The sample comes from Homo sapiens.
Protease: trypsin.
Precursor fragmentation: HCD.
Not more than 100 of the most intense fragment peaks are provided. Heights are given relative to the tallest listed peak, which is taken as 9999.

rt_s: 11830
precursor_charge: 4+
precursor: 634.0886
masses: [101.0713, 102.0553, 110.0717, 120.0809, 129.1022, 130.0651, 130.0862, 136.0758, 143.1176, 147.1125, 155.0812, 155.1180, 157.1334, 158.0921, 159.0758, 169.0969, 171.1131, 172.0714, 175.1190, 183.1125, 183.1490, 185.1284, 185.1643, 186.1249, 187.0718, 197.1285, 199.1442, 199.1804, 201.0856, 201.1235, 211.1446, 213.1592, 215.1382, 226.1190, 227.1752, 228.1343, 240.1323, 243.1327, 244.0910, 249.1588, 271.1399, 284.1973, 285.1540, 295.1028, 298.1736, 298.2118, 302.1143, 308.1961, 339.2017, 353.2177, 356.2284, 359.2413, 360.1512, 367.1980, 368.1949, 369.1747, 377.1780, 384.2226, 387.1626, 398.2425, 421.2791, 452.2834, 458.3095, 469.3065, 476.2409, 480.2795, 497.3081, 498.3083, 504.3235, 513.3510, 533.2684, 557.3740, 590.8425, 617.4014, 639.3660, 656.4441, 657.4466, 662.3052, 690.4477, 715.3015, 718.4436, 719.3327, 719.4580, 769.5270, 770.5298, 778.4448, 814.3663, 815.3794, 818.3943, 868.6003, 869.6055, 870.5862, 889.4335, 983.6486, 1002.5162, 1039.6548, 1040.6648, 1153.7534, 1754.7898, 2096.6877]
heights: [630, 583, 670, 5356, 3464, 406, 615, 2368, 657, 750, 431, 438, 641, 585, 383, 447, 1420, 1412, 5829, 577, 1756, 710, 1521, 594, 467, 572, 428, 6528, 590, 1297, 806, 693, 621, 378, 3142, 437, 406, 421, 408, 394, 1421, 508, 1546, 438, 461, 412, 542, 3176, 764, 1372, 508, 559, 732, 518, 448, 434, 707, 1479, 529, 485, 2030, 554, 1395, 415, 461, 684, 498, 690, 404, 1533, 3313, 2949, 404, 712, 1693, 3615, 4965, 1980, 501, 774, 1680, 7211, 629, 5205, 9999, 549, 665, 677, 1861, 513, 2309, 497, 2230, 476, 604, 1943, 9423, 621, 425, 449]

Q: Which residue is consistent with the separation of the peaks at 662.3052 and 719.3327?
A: They sit 57.0275 apart, and that matches glycine (G) (residue mass 57.0215).

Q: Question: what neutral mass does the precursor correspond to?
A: First m/z − 1.00728, then × 4: 2532.325 Da.

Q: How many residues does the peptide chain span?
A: 26 amino acid residues.

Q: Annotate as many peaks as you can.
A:
175.1190  y1+ +R
377.1780  y3+ +SD
476.2409  y4+ +V
533.2684  y5+ +G
662.3052  y6+ +E
719.3327  y7+ +G
818.3943  y8+ +V
889.4335  y9+ +A
1002.5162  y10+ +I
211.1446  b2+ +LP
308.1961  b3+ +P
421.2791  b4+ +L
617.4014  b6+ +PV
718.4436  b7+ +T
158.0921  y1-NH3+
360.1512  y3-NH3+
183.1490  a2+
690.4477  a7+
228.1343  int(AGV)
244.0910  int(GEG)
284.1973  int(VIA)
285.1540  int(GAGV)
298.1736  int(PVT)
302.1143  int(PGM(+15.99))
102.0553  imm(E)

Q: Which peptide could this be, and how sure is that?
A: LPPLPVTPGM(+15.99)EGAGVVIAVGEGVSDR
How sure: 99%

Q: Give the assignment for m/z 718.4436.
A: The peak at m/z 718.4436 is b7+: the first 7 residues (LPPLPVT), charge 1+.

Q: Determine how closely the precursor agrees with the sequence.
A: Calc. m/z 634.0887, error -0.2 ppm.